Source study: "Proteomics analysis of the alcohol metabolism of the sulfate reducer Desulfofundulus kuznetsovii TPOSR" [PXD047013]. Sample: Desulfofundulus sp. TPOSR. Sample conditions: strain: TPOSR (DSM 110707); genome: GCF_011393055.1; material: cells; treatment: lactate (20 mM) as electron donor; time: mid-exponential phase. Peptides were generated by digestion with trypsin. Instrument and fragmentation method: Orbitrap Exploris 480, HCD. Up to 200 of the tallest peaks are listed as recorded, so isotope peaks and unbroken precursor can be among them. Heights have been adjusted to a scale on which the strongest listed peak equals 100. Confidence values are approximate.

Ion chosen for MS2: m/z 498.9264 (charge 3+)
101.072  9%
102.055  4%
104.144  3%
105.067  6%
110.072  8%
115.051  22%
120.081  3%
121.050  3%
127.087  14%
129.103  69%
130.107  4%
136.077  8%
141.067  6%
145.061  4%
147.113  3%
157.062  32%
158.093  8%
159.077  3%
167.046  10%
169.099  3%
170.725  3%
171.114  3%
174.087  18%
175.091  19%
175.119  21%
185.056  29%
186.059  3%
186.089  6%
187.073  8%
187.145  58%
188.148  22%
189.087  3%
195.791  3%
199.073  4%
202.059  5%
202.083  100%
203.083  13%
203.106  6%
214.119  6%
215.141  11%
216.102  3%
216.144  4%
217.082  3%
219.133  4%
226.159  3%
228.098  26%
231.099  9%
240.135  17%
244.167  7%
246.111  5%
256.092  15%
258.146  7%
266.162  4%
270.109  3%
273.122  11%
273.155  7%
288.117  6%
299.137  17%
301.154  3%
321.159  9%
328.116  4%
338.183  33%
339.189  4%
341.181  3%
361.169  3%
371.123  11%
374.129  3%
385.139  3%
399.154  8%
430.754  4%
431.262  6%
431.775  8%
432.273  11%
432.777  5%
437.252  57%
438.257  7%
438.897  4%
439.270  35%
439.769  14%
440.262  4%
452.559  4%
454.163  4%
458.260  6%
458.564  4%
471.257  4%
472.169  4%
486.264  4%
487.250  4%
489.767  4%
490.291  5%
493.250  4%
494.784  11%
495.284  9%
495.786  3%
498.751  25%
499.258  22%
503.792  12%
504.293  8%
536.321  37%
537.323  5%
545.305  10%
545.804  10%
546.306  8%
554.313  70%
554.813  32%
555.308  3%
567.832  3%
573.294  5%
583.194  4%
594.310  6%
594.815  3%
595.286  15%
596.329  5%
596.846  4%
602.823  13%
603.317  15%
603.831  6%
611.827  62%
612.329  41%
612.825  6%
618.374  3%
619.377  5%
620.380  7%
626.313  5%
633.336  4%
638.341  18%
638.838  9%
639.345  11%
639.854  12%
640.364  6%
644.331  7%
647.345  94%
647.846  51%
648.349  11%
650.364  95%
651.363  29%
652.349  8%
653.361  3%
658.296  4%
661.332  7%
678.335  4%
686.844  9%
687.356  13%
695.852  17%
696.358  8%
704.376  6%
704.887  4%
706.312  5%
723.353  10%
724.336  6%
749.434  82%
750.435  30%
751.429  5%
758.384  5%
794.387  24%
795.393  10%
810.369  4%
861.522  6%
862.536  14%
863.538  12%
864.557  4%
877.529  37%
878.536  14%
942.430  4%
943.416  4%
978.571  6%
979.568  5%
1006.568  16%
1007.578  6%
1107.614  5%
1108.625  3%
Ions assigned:
* 175.119 = y1 +R
* 338.183 = y2 +Y
* 437.252 = y3 +V
* 219.133 = y3++
* 536.321 = y4 +V
* 650.364 = y5 +N
* 749.434 = y6 +V
* 877.529 = y7 +K
* 439.270 = y7++
* 1006.568 = y8 +E
* 503.792 = y8++
* 1107.614 = y9 +T
* 554.313 = y9++
* 611.827 = y10++ +D
* 647.345 = y11++ +A
* 202.083 = b2 +SN
* 273.122 = b3 +A
* 158.093 = y1-NH3
* 321.159 = y2-NH3
* 633.336 = y5-NH3
* 430.754 = y7-NH3++
* 494.784 = y8-H2O++
* 545.305 = y9-H2O++
* 602.823 = y10-H2O++
* 603.317 = y10-NH3++
* 638.341 = y11-H2O++
* 695.852 = y12-NH3++
* 185.056 = b2-NH3
* 256.092 = b3-NH3
* 371.123 = b4-NH3
* 472.169 = b5-NH3
* 174.087 = a2
* 493.250 = precursor-NH3+++
* 159.077 = internal AD-CO
* 186.089 = internal NA
* 187.073 = internal AD
* 189.087 = internal DT-CO
* 199.073 = internal DT-H2O
* 214.119 = internal VN
* 217.082 = internal DT
* 231.099 = internal TE
* 240.135 = internal EK-H2O
* 258.146 = internal EK
* 458.260 = internal TEKV
* 471.257 = internal EKVN
* 102.055 = imm(E)
* 136.077 = imm(Y)
* 186.059 = b2-NH3 isotope
* 339.189 = y2 isotope
* 438.257 = y3 isotope
* 439.769 = y7++ isotope
* 495.284 = y8-H2O++ isotope
* 495.786 = y8-H2O++ 2nd isotope
* 504.293 = y8++ isotope
* 537.323 = y4 isotope
* 545.804 = y9-H2O++ isotope
* 546.306 = y9-H2O++ 2nd isotope
* 554.813 = y9++ isotope
* 612.329 = y10++ isotope
* 612.825 = y10++ 2nd isotope
* 638.838 = y11-H2O++ isotope
* 639.345 = y11-H2O++ 2nd isotope
* 647.846 = y11++ isotope
* 648.349 = y11++ 2nd isotope
* 651.363 = y5 isotope
* 696.358 = y12-NH3++ isotope
* 750.435 = y6 isotope
* 878.536 = y7 isotope
* 1007.578 = y8 isotope
* 1108.625 = y9 isotope
Match: SNADTEKVNVVYR, very strong, 99%
Modified residues: none
Share of listed intensity explained: 62%
Source protein: Ribosome hibernation promoting factor (hpf, A0A1M6BYM2)
Location: 148-160
Neutral mass: 1493.757 Da
Termini: one end was not made by the enzyme